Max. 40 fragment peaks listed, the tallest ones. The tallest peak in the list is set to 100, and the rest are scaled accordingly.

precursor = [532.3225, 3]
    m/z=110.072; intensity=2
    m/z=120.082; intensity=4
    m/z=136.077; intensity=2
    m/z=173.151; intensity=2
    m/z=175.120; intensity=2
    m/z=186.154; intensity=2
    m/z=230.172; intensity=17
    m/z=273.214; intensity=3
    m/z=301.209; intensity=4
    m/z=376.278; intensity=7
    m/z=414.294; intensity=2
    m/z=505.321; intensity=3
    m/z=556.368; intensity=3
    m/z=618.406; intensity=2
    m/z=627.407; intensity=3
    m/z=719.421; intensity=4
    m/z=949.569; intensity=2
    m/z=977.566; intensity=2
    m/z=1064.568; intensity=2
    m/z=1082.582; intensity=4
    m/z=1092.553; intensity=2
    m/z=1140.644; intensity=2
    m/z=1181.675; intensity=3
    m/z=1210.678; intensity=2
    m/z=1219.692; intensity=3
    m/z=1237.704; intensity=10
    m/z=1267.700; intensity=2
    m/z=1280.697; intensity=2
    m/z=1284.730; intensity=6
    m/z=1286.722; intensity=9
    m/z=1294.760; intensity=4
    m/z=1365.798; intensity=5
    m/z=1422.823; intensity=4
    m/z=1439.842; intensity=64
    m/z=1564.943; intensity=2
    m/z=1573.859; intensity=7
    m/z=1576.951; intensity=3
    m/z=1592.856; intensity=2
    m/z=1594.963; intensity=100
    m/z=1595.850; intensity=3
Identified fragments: no ion series assigned
Peptide call: none found
Measured neutral mass: 1593.946 Da

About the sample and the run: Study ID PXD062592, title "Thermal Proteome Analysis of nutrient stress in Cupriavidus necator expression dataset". organism=Cupriavidus necator H16. Recorded for this sample: strain: H16; material: cells. The digest was prepared with trypsin. The instrument was Q Exactive. These are deconvoluted peaks, so an ion of higher charge, the precursor included, can appear at its 1+ m/z.